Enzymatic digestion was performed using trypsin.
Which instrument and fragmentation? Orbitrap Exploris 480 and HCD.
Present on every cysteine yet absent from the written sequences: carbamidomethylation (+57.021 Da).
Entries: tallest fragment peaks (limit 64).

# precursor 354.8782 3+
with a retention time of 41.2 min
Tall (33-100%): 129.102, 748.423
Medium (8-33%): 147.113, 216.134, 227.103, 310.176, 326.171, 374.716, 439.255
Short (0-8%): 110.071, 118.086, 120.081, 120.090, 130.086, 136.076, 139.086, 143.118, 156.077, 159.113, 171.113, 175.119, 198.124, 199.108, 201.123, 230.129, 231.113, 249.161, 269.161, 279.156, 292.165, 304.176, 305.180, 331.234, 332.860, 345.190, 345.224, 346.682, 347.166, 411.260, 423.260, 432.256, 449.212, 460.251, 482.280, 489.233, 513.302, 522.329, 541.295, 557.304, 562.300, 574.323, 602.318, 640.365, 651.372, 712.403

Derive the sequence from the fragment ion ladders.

Neutral mass 1061.613 Da (precursor m/z 354.8782, 3+).

y series, read from the C-terminus, beginning at water plus a proton (19.018):
y1 147.113: +128.095 = K
y2 310.176: +163.063 = Y
y3 423.260: +113.084 = L/I
y4 522.329: +99.069 = V
y5 651.372: +129.043 = E
y6 748.423: +97.051 = P
Taking the last y ion from MH+ leaves 314.20 = a gap of unknown composition

In the b series, reading runs from the N-terminus and begins at a proton (1.007):
b ion 541.295: +540.288 = a gap of unknown composition
b ion 640.365: +99.070 = V
(MH+ - H2O) less the final b ion: 404.24 = a gap of unknown composition

Result: [314.20 Da]PEVLYK, incomplete where a mass is shown. L stands for leucine or isoleucine, which have the same mass.

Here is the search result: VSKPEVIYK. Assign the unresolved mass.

314.20: VSK, 314.195 by calculation
Calculated mass 1061.612 Da; observed 1061.613 Da.

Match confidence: very high
Peaks accounted for:
y1-H2O	129.102
y1-NH3	130.086
immonium Y	136.076
y1	147.113
a2	159.113
y2-H2O	292.165
y2	310.176
internal-PEV	326.171
y6^2+	374.716
y3	423.260
internal-PEVI	439.255
y8^2+	482.280
a5	513.302
y4	522.329
b5	541.295
internal-PEVIY	602.318
b6	640.365
y5	651.372
y6	748.423